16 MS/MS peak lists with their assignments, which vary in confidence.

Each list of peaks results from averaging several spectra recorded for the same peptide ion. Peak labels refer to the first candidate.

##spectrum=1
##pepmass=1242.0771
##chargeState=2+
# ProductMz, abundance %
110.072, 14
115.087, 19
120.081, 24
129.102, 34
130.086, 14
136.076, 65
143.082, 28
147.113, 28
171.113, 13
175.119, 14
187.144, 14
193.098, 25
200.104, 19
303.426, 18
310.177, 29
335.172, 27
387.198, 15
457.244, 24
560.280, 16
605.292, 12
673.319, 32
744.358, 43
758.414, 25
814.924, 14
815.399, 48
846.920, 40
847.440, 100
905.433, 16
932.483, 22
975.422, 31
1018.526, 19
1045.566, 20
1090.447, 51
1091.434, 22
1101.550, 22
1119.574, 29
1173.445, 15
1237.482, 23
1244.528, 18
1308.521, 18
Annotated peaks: {"115.09": "a2+", "120.08": "Imm-F", "129.10": "y1-H2O+", "130.09": "y1-NH3+", "136.08": "Imm-Y", "143.08": "b2+", "147.11": "y1+", "171.11": "int. LG", "200.10": "b3+", "310.18": "y2+", "457.24": "y3+", "560.28": "b11++", "605.29": "b6+", "673.32": "y5+", "744.36": "y6+", "815.40": "y7+", "905.43": "b9+", "1018.53": "b10+", "1101.55": "b11-H2O+", "1119.57": "b11+"}
Candidate sequences: {"AAGYELGKDITLAM(ox)DCAASEFYK": 0.99}
Monoisotopic mass: 2482.1396 Da | Protein's organism: Escherichia coli

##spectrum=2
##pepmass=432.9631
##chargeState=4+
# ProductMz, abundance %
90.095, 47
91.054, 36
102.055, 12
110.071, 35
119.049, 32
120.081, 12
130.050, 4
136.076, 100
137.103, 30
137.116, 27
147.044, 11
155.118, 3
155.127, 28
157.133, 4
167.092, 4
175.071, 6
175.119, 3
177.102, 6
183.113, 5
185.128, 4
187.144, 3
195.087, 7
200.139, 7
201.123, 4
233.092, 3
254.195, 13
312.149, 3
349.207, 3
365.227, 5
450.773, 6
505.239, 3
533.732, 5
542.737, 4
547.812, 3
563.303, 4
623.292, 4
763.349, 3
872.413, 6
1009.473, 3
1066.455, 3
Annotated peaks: {"102.06": "Imm-E", "110.07": "Imm-H", "120.08": "Imm-F", "136.08": "Imm-Y", "137.12": "y1-H2O+", "155.13": "y1+", "167.09": "int. HG-CO", "183.11": "y3-H2O++", "195.09": "int. HG", "201.12": "int. TV", "254.20": "y2+", "365.23": "y3-H2O+", "563.30": "y10++"}
Candidate sequences: {"YDSTHGR(+10)FDGTVEVK(+8)": 0.60, "another sequence or form": 0.40}

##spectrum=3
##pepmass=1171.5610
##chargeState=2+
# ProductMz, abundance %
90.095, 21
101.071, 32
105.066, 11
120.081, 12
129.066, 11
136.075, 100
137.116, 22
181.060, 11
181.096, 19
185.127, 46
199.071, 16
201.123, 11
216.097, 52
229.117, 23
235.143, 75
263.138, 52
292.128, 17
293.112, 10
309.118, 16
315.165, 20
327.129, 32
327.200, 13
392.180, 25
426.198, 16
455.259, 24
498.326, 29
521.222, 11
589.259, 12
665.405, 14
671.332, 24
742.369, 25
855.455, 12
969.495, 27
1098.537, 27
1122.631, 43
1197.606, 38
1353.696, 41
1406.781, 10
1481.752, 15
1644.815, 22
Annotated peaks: {"101.07": "Imm-Q", "136.08": "Imm-Y", "235.14": "a2+", "263.14": "b2+", "315.17": "int. SQV", "392.18": "b3+", "589.26": "b5-H2O+"}
Candidate sequences: {"YVESQVYQGVVEN(deam)LASEQAAR(cit)": 0.20, "YVESQVYQGVVENLASEQ(deam)AAR(cit)": 0.15, "YVESQVYQ(deam)GVVENLASEQAAR(cit)": 0.15, "another sequence or form": 0.50}
Too few site-determining ions to place the modification firmly.

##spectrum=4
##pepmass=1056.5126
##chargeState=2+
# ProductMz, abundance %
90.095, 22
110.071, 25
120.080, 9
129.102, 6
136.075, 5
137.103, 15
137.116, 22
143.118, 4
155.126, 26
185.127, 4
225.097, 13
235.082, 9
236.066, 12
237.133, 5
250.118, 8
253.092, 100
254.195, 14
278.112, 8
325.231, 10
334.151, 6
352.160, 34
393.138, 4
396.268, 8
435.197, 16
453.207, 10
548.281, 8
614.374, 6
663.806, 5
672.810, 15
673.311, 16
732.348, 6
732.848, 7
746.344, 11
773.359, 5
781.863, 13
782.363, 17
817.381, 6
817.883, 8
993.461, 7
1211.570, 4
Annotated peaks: {"110.07": "Imm-H", "120.08": "Imm-F", "129.10": "y1-H2O+", "225.10": "a2+", "235.08": "b2-H2O+", "237.13": "int. HV", "253.09": "b2+", "334.15": "b3-H2O+", "352.16": "b3+", "435.20": "b4-H2O+", "453.21": "b4+", "548.28": "b5-H2O+"}
Candidate sequences: {"DHVTLGEM(cam)H(cam)SGLDFAAAVK": 0.35, "DHVTLGEM(cam)HSGLD(cam)FAAAVK": 0.10, "DHVTLGE(cam)M(cam)HSGLDFAAAVK": 0.10, "another sequence or form": 0.45}
Too few site-determining ions to place the modification firmly.

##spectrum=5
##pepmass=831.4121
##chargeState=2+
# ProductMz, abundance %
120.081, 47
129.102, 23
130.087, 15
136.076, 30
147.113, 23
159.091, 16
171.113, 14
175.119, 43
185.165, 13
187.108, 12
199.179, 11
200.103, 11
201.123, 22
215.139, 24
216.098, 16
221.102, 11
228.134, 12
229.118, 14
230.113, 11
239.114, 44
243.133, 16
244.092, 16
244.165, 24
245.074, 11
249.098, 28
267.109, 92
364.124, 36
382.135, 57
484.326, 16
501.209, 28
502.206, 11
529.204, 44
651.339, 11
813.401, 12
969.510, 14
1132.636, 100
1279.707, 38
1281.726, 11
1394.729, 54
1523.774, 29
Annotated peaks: {"120.08": "Imm-F", "136.08": "Imm-Y", "175.12": "y1+", "215.14": "int. LT", "239.11": "a2+", "243.13": "int. EI", "245.07": "int. ED", "249.10": "b2-H2O+", "267.11": "b2+", "364.12": "b3-H2O+", "382.14": "b3+", "484.33": "y4-H2O+", "501.21": "a4+", "502.21": "a4+ M+1", "529.20": "b4+"}
Candidate sequences: {"HEDFPYQ(deam)EILLTR": 0.90}
Monoisotopic mass: 1660.8097 Da | Protein's organism: Escherichia coli

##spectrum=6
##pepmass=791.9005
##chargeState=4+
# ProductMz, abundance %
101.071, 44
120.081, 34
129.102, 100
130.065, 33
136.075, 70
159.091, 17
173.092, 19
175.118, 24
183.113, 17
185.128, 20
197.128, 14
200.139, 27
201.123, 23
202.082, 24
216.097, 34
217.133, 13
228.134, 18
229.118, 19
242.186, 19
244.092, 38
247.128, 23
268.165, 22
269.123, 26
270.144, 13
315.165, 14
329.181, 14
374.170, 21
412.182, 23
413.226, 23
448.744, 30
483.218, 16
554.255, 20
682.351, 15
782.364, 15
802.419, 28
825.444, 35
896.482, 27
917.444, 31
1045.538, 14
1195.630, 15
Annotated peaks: {"101.07": "Imm-Q", "120.08": "Imm-F", "136.08": "Imm-Y", "159.09": "Imm-W", "175.12": "y1+", "269.12": "int. PGN", "315.17": "int. GEK", "802.42": "y6+", "917.44": "y7+", "1045.54": "y8+"}
Candidate sequences: {"(ac)-FGEKWTQPGNIVTNGAYTLKDWVVNER": 0.30, "FGEK(ac)WTQPGNIVTNGAYTLKDWVVNER": 0.25, "another sequence or form": 0.45}
Too few site-determining ions to place the modification firmly.

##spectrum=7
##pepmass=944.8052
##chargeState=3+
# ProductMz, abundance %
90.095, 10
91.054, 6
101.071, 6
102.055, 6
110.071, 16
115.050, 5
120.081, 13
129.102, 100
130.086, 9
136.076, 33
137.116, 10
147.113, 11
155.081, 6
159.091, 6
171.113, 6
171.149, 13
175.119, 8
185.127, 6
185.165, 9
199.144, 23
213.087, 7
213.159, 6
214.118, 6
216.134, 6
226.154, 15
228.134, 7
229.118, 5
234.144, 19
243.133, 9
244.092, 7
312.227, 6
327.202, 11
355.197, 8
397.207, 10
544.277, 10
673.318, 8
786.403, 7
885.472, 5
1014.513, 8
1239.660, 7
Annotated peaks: {"102.06": "Imm-E", "120.08": "Imm-F", "129.10": "y1-H2O+", "130.09": "y1-NH3+", "136.08": "Imm-Y", "147.11": "y1+", "216.13": "y2-H2O+", "234.14": "y2+", "355.20": "int. PKE", "397.21": "y3+", "544.28": "y4+", "673.32": "y5+", "786.40": "y6+", "885.47": "y7+", "1014.51": "y8+", "1239.66": "y10+"}
Candidate sequences: {"VKGLIEEM(cam)ASAYEDPKEVIEFYSK": 0.30, "VK(cam)GLIEEMASAYEDPKEVIEFYSK": 0.25, "VKGLIEEMASAYED(cam)PKEVIEFYSK": 0.05, "(cam)-VKGLIEEMASAYEDPKEVIEFYSK": 0.05, "another sequence or form": 0.35}
Too few site-determining ions to place the modification firmly.

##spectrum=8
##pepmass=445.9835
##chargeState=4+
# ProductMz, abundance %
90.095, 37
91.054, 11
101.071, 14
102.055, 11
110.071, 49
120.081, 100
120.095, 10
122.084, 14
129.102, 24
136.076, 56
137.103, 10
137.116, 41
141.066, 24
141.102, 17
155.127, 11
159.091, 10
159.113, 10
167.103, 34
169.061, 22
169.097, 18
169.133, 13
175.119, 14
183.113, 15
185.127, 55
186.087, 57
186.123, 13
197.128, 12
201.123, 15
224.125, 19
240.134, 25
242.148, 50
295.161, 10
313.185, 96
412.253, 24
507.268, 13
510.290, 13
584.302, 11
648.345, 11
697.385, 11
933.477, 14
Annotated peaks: {"101.07": "Imm-Q", "110.07": "Imm-H", "169.06": "b2-NH3+", "186.09": "b2+"}
Candidate sequences: {"ANVSQVM(cam)HIIGDVAGR(cam)": 0.30, "ANVSQVMH(cam)IIGDVAGR(cam)": 0.20, "ANVSQVMHIIGD(cam)VAGR(cam)": 0.10, "another sequence or form": 0.40}
Too few site-determining ions to place the modification firmly.

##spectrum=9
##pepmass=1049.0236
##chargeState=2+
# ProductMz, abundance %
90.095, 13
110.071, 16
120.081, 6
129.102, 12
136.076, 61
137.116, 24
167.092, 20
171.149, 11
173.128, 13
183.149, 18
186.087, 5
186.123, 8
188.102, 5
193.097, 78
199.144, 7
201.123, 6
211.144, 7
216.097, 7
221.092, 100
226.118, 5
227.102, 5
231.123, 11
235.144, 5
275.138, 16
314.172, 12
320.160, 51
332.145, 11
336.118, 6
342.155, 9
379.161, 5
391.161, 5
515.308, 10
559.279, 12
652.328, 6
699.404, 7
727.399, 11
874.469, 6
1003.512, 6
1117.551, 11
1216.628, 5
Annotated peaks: {"110.07": "Imm-H", "120.08": "Imm-F", "136.08": "Imm-Y", "171.15": "int. VV-CO", "173.13": "int. SI-CO", "183.15": "int. PL-CO", "193.10": "a2+", "199.14": "int. VV", "201.12": "int. SI", "211.14": "int. PL", "221.09": "b2+", "314.17": "int. VVD", "320.16": "b3+", "391.16": "int. FEN", "727.40": "int. PLGK(cam)HH"}
Candidate sequences: {"GYVVDPLGK(cam)HHFENVSIE": 0.20, "GYVVDPLGKH(cam)HFENVSIE": 0.15, "GYVVDPLGKHH(cam)FENVSIE": 0.15, "another sequence or form": 0.50}
Too few site-determining ions to place the modification firmly.

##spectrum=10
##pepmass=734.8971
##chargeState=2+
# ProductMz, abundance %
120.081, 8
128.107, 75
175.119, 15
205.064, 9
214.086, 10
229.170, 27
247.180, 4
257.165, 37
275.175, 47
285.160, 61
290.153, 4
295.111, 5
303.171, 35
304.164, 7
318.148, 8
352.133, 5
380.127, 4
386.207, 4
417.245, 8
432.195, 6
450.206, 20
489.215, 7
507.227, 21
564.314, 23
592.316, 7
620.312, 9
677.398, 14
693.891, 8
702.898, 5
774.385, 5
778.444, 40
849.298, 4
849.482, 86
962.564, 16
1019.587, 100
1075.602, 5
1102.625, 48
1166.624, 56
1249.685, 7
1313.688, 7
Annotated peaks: {"120.08": "Imm-F", "128.11": "a1+", "175.12": "y1+", "205.06": "int. M(ox)G", "275.18": "a2+", "285.16": "b2-H2O+", "295.11": "int. FM(ox)", "303.17": "b2+", "304.16": "y2+", "318.15": "int. M(ox)GL", "352.13": "int. FM(ox)G", "386.21": "b3-CH4SO+", "417.25": "y3+", "432.20": "b3-H2O+", "450.21": "b3+", "489.22": "b4-H2O+", "507.23": "b4+", "564.31": "y4+", "592.32": "a5+", "620.31": "b5+", "677.40": "y5+", "702.90": "p-CH4SO++", "774.39": "b7-H2O+", "778.44": "y6+", "849.48": "y7+", "962.56": "y8+", "1019.59": "y9+", "1102.63": "y10-CH4SO+", "1166.62": "y10+", "1249.69": "y11-CH4SO+", "1313.69": "y11+"}
Candidate sequences: {"(ac)-IFM(ox)GLATIFLER": 0.99}
Monoisotopic mass: 1467.7796 Da | Protein's organism: Escherichia coli

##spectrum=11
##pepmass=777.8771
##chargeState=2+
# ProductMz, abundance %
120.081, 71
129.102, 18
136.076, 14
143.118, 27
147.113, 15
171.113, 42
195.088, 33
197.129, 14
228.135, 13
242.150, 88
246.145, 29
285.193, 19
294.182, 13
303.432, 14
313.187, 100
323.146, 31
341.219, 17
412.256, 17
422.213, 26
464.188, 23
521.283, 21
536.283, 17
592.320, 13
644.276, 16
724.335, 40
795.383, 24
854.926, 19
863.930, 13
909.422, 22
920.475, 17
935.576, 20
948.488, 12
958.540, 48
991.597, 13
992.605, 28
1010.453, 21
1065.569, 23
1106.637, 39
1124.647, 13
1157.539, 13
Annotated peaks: {"129.10": "y1-H2O+", "136.08": "Imm-Y", "147.11": "y1+", "958.54": "y8+"}
Candidate sequences: {"(fo)-SSGSSYPSLLQC(cam)LK": 0.20, "SSGSS(fo)YPSLLQC(cam)LK": 0.10, "SSGS(fo)SYPSLLQC(cam)LK": 0.10, "S(fo)SGSSYPSLLQC(cam)LK": 0.10, "another sequence or form": 0.50}
Too few site-determining ions to place the modification firmly.

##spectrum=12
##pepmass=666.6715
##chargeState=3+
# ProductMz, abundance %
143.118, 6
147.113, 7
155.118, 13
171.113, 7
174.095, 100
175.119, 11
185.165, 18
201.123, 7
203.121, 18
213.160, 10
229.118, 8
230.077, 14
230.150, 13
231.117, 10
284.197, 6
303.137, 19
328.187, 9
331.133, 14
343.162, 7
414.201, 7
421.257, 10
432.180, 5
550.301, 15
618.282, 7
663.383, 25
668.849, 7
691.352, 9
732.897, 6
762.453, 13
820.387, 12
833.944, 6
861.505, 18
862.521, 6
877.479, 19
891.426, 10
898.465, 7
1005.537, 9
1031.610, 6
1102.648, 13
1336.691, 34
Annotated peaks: {"175.12": "y1+", "328.19": "int. DVL", "343.16": "int. QDV", "421.26": "y3+", "550.30": "y4+", "663.38": "y5+", "668.85": "y11++", "732.90": "y12++", "762.45": "y6+", "833.94": "y14++", "877.48": "y7+", "898.47": "y15++", "1005.54": "y8+", "1336.69": "y11+"}
Candidate sequences: {"(pam)-METTKPSFQDVLEFVR": 0.99}
Monoisotopic mass: 1996.9928 Da | Protein's organism: Escherichia coli

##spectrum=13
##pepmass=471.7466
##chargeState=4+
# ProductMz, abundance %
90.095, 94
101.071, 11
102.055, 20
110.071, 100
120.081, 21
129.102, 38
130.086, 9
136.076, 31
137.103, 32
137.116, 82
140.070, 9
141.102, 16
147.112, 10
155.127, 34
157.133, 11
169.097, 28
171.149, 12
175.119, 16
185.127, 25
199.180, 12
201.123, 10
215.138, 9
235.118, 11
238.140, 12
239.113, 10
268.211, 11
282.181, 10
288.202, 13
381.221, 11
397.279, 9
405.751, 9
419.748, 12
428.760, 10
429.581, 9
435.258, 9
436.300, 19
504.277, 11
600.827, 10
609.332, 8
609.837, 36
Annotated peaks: {"102.06": "Imm-E", "110.07": "Imm-H", "171.15": "a2+", "175.12": "y1+", "282.18": "b3-H2O+", "288.20": "y2+", "504.28": "y4+"}
Candidate sequences: {"VVTHEAVGKC(cam)EAVSEIR": 0.60, "another sequence or form": 0.40}

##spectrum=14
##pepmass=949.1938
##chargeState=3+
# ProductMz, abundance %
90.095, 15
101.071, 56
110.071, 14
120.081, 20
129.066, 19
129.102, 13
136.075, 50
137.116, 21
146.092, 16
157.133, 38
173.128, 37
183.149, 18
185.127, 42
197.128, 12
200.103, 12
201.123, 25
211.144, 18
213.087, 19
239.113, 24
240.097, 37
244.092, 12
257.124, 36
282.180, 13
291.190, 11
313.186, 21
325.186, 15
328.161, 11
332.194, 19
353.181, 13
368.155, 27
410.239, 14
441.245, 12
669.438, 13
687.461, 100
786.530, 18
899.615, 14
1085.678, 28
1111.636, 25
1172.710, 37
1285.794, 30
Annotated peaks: {"101.07": "Imm-Q", "157.13": "a2+", "185.13": "b2+", "313.19": "b3+", "441.25": "b4+"}
Candidate sequences: {"AIQQQ(deam)IENPLAQQILSGELVPGK(deam)VIR(cit)": 0.10, "AIQQQIENPLAQ(deam)QILSGELVPGK(deam)VIR(cit)": 0.10, "AIQQQIENPLAQQ(deam)ILSGELVPGK(deam)VIR(cit)": 0.10, "AIQQQIEN(deam)PLAQQILSGELVPGK(deam)VIR(cit)": 0.10, "another sequence or form": 0.60}
Too few site-determining ions to place the modification firmly.

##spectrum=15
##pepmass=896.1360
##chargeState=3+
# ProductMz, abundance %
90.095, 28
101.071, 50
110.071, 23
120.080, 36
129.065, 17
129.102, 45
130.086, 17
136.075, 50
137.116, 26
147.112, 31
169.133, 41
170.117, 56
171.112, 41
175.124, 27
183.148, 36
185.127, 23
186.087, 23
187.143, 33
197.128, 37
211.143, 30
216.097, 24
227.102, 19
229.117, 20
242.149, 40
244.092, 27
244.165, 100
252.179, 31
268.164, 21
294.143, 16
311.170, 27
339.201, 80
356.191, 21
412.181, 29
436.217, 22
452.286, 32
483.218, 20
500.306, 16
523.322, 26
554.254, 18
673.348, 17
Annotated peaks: {"101.07": "Imm-Q", "129.10": "y1-H2O+", "130.09": "y1-NH3+", "136.08": "Imm-Y", "147.11": "y1+", "242.15": "b4-NH3++", "244.17": "y2+", "268.16": "b3-H2O+", "412.18": "int. PEGQ", "483.22": "int. PEGQA", "500.31": "b4+", "554.25": "int. PEGQAA", "673.35": "y6+"}
Candidate sequences: {"ATLK(hib)PEGQAALDQLYSQLSNLDPK": 0.60, "another sequence or form": 0.40}

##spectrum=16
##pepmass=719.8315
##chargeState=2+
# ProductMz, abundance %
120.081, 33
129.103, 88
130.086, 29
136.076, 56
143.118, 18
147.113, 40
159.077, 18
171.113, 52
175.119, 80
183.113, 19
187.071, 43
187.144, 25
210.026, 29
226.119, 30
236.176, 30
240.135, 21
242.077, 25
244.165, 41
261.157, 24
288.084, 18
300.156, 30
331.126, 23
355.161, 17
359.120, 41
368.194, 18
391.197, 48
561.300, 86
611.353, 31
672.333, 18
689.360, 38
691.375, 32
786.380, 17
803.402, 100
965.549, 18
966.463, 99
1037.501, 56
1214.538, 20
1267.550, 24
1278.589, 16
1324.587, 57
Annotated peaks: {"136.08": "Imm-Y", "143.12": "a2+", "171.11": "b2+", "175.12": "y1+", "240.14": "b3-H2O+", "331.13": "int. GSDA", "355.16": "b4-H2O+", "391.20": "y3+", "561.30": "y5+", "672.33": "y6-NH3+", "689.36": "y6+", "786.38": "y7-NH3+", "803.40": "y7+"}
Candidate sequences: {"IGSDAY(no)NQGLSER": 0.99}
Monoisotopic mass: 1437.6484 Da | Protein's organism: Escherichia coli

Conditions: The sample comes from Escherichia coli. Fragmentation mode: HCD.